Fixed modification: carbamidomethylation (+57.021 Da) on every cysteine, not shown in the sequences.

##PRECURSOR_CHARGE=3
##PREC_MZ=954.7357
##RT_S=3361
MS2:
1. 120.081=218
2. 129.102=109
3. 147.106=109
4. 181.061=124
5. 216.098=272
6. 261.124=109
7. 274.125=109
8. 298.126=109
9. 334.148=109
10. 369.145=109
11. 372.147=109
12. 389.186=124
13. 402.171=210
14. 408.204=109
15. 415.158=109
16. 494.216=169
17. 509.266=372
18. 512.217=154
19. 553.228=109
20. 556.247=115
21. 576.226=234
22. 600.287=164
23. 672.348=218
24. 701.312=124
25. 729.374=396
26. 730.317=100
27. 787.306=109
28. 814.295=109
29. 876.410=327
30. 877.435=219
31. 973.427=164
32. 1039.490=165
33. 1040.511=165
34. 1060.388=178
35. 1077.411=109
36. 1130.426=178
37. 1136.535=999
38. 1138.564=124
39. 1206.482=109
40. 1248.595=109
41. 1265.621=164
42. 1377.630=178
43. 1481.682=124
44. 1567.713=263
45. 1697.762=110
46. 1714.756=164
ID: LCAGTGENNCAFSSQEPYFGYSGAFK, probability 90%
Formula: C125H176N32O42S2; Theoretical neutral mass: 2861.2061 Da; Mass error: -7.3 ppm
What each peak is:
120.081 → immonium F
129.102 → y1-H2O
216.098 → int. SQ
261.124 → int. PY
274.125 → b2
415.158 → int. GENN
509.266 → y5
672.348 → y6
876.410 → y8
973.427 → y17(2+)
1039.490 → y9
1060.388 → b10-NH3
1077.411 → b10
1130.426 → b11-H2O
1136.535 → y10
1567.713 → y14
1697.762 → y15-NH3
1714.756 → y15

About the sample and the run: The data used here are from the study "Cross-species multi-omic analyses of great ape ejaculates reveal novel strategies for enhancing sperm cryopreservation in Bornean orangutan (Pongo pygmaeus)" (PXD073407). The study's record names Pan troglodytes and Pongo pygmaeus. Experimental condition: material: seminal plasma. Peptides were generated by digestion with trypsin. Which instrument? Orbitrap Fusion.